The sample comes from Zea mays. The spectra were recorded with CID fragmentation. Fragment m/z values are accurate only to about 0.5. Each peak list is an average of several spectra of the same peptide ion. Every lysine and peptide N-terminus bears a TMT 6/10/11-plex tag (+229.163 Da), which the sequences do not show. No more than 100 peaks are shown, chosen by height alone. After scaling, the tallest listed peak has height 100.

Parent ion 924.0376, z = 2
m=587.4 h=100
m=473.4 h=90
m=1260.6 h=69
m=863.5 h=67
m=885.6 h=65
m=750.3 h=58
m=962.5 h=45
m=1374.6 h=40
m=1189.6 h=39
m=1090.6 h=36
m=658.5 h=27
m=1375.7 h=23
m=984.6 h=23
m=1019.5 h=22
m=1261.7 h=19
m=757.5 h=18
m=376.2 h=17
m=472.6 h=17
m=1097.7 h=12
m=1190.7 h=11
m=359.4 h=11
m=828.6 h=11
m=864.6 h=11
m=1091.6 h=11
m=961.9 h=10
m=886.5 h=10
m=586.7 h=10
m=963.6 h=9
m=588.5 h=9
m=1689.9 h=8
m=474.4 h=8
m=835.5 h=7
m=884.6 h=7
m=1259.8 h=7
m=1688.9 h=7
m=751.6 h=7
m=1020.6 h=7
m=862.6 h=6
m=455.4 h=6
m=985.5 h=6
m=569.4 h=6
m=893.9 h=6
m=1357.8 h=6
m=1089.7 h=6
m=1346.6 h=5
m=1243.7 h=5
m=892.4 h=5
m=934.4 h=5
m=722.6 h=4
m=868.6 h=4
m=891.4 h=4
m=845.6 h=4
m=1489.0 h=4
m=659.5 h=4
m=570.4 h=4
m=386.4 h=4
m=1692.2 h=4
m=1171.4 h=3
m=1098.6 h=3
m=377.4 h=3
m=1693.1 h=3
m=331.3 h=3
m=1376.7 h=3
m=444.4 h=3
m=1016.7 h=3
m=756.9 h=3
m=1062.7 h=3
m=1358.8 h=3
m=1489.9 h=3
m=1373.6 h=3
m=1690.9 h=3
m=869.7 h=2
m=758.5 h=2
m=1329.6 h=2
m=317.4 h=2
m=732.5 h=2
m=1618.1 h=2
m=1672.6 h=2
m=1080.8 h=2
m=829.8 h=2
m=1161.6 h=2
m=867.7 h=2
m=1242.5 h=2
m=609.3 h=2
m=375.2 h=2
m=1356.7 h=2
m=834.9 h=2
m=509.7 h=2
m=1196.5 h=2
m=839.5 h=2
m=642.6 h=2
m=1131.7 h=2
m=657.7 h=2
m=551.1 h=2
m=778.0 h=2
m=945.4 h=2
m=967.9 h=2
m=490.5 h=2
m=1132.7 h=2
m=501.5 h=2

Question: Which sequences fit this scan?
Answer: ELDYLVGAVANPK
Assignment confidence: 99%
Alternatives: none in contention

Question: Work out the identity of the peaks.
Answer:
- 331.3: a1
- 359.4: b1 or y1-NH3
- 376.2: y1
- 377.4: y1 13C
- 444.4: a2
- 472.6: b2
- 473.4: y2
- 474.4: y2 13C
- 587.4: y3 or b3
- 658.5: y4
- 659.5: y4 13C
- 732.5: b4-H2O
- 750.3: b4
- 757.5: y5
- 758.5: y5 13C
- 828.6: y6
- 835.5: a5
- 845.6: b5-H2O
- 863.5: b5
- 864.6: b5 13C
- 868.6: y7-NH3
- 869.7: y7-NH3 13C
- 885.6: y7
- 886.5: y7 13C
- 962.5: b6
- 963.6: b6 13C
- 984.6: y8
- 985.5: y8 13C
- 1019.5: b7
- 1020.6: b7 13C
- 1062.7: a8
- 1080.8: y9-NH3
- 1090.6: b8
- 1091.6: b8 13C
- 1097.7: y9
- 1098.6: y9 13C
- 1161.6: a9
- 1189.6: b9
- 1190.7: b9 13C
- 1260.6: y10 or b10
- 1356.7: b11-H2O
- 1374.6: b11
- 1489.0: y12
- 1489.9: y12 13C